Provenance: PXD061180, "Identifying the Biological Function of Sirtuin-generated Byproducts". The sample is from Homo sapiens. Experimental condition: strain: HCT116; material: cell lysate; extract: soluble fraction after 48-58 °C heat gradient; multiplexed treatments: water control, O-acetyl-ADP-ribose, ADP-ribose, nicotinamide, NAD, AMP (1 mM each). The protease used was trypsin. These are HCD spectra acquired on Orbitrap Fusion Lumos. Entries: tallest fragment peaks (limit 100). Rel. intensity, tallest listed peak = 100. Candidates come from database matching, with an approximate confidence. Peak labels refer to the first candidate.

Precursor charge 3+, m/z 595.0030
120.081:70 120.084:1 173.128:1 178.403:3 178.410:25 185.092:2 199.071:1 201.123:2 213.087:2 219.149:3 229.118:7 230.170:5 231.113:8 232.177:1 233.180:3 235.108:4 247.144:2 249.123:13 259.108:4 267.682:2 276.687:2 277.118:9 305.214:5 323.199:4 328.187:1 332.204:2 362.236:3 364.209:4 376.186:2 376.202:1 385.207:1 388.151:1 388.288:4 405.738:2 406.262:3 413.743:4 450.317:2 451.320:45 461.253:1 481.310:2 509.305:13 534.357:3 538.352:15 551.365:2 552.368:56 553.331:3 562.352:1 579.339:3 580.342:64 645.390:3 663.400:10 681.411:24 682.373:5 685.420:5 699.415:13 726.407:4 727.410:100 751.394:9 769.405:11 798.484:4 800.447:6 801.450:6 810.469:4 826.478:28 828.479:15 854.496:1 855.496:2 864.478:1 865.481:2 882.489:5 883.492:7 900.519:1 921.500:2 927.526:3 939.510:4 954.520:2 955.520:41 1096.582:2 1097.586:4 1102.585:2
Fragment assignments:
* 451.32 = y1 +K(+304.21)
* 552.37 = y2 +T
* 276.69 = y2++
* 681.41 = y3 +E
* 828.48 = y4 +F
* 362.24 = b1 +(+304.21)-G
* 509.31 = b2 +F
* 580.34 = b3 +A
* 727.41 = b4 +F
* 826.48 = b5 +V
* 955.52 = b6 +E
* 1102.59 = b7 +F
* 534.36 = y2-H2O
* 267.68 = y2-H2O++
* 663.40 = y3-H2O
* 332.20 = y3-H2O++
* 810.47 = y4-H2O
* 405.74 = y4-H2O++
* 939.51 = y5-H2O
* 481.31 = a2
* 699.42 = a4
* 798.48 = a5
* 927.53 = a6
* 201.12 = internal VE-CO
* 219.15 = internal FV-CO
* 229.12 = internal VE
* 247.14 = internal FV
* 249.12 = internal EF-CO
* 259.11 = internal EF-H2O
* 277.12 = internal EF
* 376.19 = internal FVE
* 120.08 = immonium F
* 305.21 = whole tag
Best hit: (+304.21)-GFAFVEFETK(+304.21) 99%
Matched intensity: 75%; Bond coverage: 9 of 9; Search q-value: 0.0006; Organism: Homo sapiens; Measured neutral mass: 1781.987 Da; Order not fixed by the main ion series: none
Probable second peptide in the scan: (+304.21)-TFESLVDFSK(+304.21), 3+, precursor 594.34. Ions: y2 538.35, b2 553.33, b3 682.37, y3 685.42, b4 769.41, y4 800.45, b5 882.49, b7 1096.58